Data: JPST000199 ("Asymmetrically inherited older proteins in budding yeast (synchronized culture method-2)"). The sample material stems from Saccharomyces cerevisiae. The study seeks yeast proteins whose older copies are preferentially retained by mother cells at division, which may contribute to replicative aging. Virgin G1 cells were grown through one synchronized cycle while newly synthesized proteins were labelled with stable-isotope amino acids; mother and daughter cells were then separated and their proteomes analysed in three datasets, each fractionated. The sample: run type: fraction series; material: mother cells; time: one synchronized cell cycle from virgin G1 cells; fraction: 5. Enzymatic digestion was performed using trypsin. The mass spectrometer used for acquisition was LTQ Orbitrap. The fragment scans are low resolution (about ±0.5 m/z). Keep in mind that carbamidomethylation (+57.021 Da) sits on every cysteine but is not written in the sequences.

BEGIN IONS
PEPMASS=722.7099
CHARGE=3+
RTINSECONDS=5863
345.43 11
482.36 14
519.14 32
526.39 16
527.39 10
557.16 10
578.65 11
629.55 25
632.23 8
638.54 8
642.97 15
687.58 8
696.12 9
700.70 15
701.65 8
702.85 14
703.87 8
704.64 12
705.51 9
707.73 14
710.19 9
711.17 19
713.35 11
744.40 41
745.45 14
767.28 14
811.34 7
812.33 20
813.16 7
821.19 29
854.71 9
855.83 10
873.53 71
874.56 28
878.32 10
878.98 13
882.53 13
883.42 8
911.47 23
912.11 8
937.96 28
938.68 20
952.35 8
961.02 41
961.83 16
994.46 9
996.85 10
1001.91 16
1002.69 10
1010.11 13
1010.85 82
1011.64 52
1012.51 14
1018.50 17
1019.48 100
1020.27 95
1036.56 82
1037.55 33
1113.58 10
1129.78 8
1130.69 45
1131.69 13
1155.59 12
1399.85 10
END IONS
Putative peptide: not identified
Measured neutral mass: 2165.108 Da